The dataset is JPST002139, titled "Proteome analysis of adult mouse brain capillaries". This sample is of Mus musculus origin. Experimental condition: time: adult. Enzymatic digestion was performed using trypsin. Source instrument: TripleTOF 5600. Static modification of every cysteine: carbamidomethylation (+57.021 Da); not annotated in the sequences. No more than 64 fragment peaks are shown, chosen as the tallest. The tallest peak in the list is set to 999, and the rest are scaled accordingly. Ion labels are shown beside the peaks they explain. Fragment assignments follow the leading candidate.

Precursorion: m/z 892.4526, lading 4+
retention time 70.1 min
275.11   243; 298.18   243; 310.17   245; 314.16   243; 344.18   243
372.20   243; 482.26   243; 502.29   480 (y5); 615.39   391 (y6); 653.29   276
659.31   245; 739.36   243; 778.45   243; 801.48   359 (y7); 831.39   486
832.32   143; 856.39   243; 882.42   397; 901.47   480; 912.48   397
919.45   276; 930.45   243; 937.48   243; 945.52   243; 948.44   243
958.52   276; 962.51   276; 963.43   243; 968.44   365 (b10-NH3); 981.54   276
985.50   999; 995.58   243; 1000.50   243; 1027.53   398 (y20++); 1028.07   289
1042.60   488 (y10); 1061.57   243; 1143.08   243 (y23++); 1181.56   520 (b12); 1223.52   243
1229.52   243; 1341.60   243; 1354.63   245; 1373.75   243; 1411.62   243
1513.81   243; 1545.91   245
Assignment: EGSLQVGNEAPVTGSSPLGATQLDTDGALWLGGLQK (tentative)